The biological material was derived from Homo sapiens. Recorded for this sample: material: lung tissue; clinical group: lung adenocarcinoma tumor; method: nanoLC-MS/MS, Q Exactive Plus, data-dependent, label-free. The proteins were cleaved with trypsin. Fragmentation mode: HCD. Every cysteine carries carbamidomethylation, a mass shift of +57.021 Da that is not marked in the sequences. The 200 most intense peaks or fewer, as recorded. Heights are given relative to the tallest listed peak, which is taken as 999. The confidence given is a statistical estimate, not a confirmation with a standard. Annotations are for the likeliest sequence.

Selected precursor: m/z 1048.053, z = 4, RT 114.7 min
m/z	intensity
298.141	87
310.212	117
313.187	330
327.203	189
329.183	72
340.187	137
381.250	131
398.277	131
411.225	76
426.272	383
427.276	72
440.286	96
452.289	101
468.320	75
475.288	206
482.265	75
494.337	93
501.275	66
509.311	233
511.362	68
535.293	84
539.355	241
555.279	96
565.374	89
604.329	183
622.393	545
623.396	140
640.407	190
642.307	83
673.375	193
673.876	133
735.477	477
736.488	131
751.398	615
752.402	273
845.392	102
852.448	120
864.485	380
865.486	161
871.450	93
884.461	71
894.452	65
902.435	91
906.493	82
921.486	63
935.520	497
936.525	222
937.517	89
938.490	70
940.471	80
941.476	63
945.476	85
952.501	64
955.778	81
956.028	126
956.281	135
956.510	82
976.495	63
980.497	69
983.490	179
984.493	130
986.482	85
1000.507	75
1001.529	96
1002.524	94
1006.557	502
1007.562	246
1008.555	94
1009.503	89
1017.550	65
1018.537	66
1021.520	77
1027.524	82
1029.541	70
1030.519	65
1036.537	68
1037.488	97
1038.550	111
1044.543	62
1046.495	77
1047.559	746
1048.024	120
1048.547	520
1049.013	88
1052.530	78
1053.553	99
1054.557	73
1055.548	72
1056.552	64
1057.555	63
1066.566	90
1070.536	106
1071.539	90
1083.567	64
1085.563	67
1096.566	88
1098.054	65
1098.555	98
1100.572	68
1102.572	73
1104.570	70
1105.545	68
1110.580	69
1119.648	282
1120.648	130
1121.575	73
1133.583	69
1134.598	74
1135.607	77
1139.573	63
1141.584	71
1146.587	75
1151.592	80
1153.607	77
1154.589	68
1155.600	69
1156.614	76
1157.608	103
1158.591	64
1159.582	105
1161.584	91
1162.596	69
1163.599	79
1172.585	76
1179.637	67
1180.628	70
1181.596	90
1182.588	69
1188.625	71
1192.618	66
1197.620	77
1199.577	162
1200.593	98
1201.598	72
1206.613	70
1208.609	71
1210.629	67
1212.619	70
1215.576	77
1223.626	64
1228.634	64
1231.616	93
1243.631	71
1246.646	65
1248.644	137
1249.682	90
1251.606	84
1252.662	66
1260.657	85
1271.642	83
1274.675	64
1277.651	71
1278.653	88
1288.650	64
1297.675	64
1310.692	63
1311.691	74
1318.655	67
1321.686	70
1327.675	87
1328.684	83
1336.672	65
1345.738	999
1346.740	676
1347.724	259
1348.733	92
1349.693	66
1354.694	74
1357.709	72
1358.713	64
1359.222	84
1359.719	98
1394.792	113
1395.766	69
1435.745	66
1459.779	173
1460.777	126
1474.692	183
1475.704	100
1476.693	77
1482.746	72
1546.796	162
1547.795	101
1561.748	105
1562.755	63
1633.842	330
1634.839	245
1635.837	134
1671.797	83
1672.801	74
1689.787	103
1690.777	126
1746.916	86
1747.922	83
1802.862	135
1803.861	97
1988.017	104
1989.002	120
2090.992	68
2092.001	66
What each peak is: 475.288 y4, 604.329 y5 +E, 751.398 y6 +F, 864.485 y7 +I, 935.520 y8 +A, 1006.557 y9 +A, 1119.648 y10 +L, 1345.738 y12 +PE, 673.375 y12^2, 1459.779 y13 +N, 1633.842 y15 +SS, 1746.916 y16 +I, 1070.536 y29^3, 313.187 b4, 426.272 b5 +L, 539.355 b6 +L, 640.407 b7 +T, 1394.792 b14, 1157.608 b22^2, 1321.686 b25^2 +QIS, 1036.537 y19-H2O^2, 622.393 b7-H2O, 735.477 b8-H2O, 1212.619 b23-H2O^2, 398.277 a5, 511.362 a6, 298.141 internal PEA, 329.183 internal AEK, 340.187 internal IPE, 411.225 internal IPEA, 482.265 internal PELAA, 555.279 internal PEAEK, 642.307 internal PEAEKS, 427.276 b5 isotope, 623.396 b7-H2O isotope, 673.876 y12^2 isotope, 752.402 y6 isotope, 865.486 y7 isotope, 936.525 y8 isotope, 1007.562 y9 isotope, 1120.648 y10 isotope, 1346.740 y12 isotope, 1460.777 y13 isotope, 1634.839 y15 isotope, 1635.837 y15 2nd isotope, 1747.922 y16 isotope
Call: AVAALLTIPEAEKSPLMSEFQSQISSNPELAAIFESIQK at M+1, fairly high
PTMs: none
Molecular formula: C187H303N45O61S
Intensity explained: 42%
Precursor neutral mass: 4188.183 Da (M+1 peak)
Order not fixed by the main ion series: A1-A4, I8-E10, A11-S14, P15-S22, P28-E29, S36-K39